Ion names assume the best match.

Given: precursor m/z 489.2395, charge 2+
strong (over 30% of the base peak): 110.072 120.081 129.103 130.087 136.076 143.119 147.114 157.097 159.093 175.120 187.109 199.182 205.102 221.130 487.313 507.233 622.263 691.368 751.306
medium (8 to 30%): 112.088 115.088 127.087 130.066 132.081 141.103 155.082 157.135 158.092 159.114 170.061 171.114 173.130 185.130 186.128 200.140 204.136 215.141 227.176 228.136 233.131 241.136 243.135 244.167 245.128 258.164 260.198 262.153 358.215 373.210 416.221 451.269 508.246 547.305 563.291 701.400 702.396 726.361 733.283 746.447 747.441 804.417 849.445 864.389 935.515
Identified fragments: R-NH3 immonium = 112.088; y1-NH3 = 158.092; y1 = 175.120; a2 = 199.182; b2 = 227.176; y2-NH3 = 245.128; y2 = 262.153; y4 = 507.233; y5 = 622.263; y6 = 751.306; y7 = 864.389
Best match: LLEDMNSR
Match confidence: 99%
Modified residues: none; Chemical formula: C39H68N12O15S; Calculated monoisotopic mass: 976.4648 Da; Bonds covered: 6 of 7; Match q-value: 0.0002; Observed mass: 976.464 Da

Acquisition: For digestion, trypsin was used. The experiment used HCD for fragmentation.